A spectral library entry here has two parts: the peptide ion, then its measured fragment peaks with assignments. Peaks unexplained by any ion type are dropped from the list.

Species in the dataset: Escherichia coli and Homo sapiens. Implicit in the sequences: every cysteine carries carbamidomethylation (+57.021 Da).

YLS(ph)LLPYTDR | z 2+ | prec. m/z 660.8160
136.075 316 <immonium Y>
175.119 127 <y1>
233.128 17 <PY-CO internal>
249.159 253 <a2>
261.123 16 <PY internal>
277.154 109 <b2>
281.089 15 <LS(ph) internal>
290.146 16 <y2>
326.158 53 <y5(2+)>
346.176 265 <b3-H3PO4>
362.171 10 <PYT internal>
374.168 23 <y3-NH3>
391.193 25 <y3>
394.173 25 <LS(ph)L internal>
444.153 51 <b3>
459.260 143 <b4-H3PO4>
473.753 11 <y8-H3PO4(2+)>
477.198 16 <PYTD internal>
530.294 18 <y9-H3PO4(2+)>
554.256 36 <y4>
572.343 83 <b5-H3PO4>
611.826 12 <precursor-H3PO4(2+)>
633.297 17 <y5-H2O>
634.283 44 <y5-NH3>
651.308 999 <y5>
746.381 11 <y6-H2O>
747.371 11 <y6-NH3>
764.392 229 <y6>
877.475 72 <y7>
946.497 253 <y8-H3PO4>
1044.473 49 <y8>
1059.580 37 <y9-H3PO4>
Estimated confidence: 0.99

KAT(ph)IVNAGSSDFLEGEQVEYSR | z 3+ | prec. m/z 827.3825
120.080 484 <immonium F>
175.119 121 <y1>
183.112 35 <b2-NH3>
186.087 48 <NA internal>
187.071 40 <EG internal>
200.139 83 <b2>
215.139 43 <LE-CO internal>
243.134 73 <LE internal>
245.124 38 <y2-NH3>
262.151 173 <y2>
283.176 38 <b3-H3PO4>
315.130 93 <GEQ internal>
382.190 47 <y6-H2O(2+)>
389.697 44 <b7(2+)>
396.260 120 <b4-H3PO4>
408.188 33 <y3-NH3>
418.207 39 <b8(2+)>
425.214 331 <y3>
461.723 49 <b9(2+)>
495.329 114 <b5-H3PO4>
536.244 43 <y4-H2O>
553.748 45 <b11-H2O(2+)>
554.256 432 <y4>
562.753 45 <b11(2+)>
593.305 99 <b5>
609.371 37 <b6-H3PO4>
653.325 280 <y5>
680.409 67 <b7-H3PO4>
707.349 121 <b6>
737.430 54 <b8-H3PO4>
763.373 42 <y6-H2O>
764.360 87 <y6-NH3>
778.386 92 <b7>
781.383 293 <y6>
835.407 82 <b8>
904.429 52 <b9-H2O>
910.426 173 <y7>
922.436 34 <b9>
949.436 52 <y8-H2O>
967.448 999 <y8>
1026.521 107 <b11-H3PO4>
1078.479 150 <y9-H2O>
1096.490 693 <y9>
1106.490 42 <b11-H2O>
1124.497 436 <b11>
1173.587 124 <b12-H3PO4>
1209.573 229 <y10>
1271.567 169 <b12>
1356.640 50 <y11>
Estimated confidence: 0.99

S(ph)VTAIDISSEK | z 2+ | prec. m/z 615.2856
86.096 320 <immonium L/I>
129.102 278 <y1-H2O>
130.086 134 <y1-NH3>
147.112 285 <y1>
169.097 158 <b2-H3PO4>
239.079 154 <a2>
270.144 155 <b3-H3PO4>
341.180 285 <b4-H3PO4>
363.187 202 <y3>
450.218 400 <y4>
454.263 179 <b5-H3PO4>
563.301 251 <y5>
566.296 999 <precursor-H3PO4(2+)>
678.328 594 <y6>
769.404 282 <b8-H3PO4>
791.412 686 <y7>
862.447 251 <y8>
963.496 254 <y9>
Estimated confidence: 0.99